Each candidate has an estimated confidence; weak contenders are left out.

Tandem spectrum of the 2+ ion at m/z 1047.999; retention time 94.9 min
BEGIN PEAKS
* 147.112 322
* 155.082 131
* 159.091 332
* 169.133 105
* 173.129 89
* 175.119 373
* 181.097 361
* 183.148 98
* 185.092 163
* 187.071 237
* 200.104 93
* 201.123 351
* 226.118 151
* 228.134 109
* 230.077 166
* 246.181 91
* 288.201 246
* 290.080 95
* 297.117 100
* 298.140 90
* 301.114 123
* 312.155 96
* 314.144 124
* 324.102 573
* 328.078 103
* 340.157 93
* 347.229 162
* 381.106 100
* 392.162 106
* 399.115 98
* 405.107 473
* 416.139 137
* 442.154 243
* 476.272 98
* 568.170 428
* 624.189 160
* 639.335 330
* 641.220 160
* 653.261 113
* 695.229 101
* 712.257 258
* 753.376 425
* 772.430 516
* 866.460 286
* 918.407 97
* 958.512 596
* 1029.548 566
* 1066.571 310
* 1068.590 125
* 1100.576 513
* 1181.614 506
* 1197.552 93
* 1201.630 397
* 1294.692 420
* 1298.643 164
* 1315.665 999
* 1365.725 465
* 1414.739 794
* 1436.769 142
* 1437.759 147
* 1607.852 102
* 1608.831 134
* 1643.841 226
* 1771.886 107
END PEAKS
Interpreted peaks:
- 175.119: y1
- 288.201: y2
- 772.430: y7
- 958.512: y8
- 1029.548: y9
- 1100.576: y10
- 1201.630: y11
- 1315.665: y12
- 1414.739: y13
- 1771.886: y16
- 324.102: b2
- 568.170: b4
- 1298.643: y12-NH3
- 290.080: int. C[+57.0215]E
- 405.107: int. C[+57.0215]ED
- 159.091: imm W
Proposed peptide: YC[+57.0215]EDIVNTAAWGGQLELR
How sure: 99%
Modified residues: carbamidomethylation on C2
Elemental formula: C91H139N25O30S
Theoretical neutral mass: 2093.9840 Da
Explained intensity: 45%
Bonds covered: 11 of 17
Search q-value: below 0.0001
Likely interfering peptide: ADNDAGNAAIDSLLNYETVK, 2+, precursor 1047.50. Ions: y1 147.112, b2 187.071, y2 246.181, b3 301.114, y3 347.229, b4 416.139, y4 476.272, y5 639.335, y6 753.376, y7 866.460, y9 1066.571, y11 1294.692, y12 1365.725, y13 1436.769

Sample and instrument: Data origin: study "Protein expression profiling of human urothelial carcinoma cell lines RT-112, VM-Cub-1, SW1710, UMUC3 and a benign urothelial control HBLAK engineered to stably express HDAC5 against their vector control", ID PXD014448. The material is from Homo sapiens. Recorded for this sample: strain: VM-CUB-1; material: cultured cells; genotype: HDAC5 overexpression (lentiviral); health: urothelial carcinoma; medium: DMEM GlutaMAX with 10% fetal calf serum. Protease: trypsin. MS instrument: Q Exactive | fragmentation: HCD.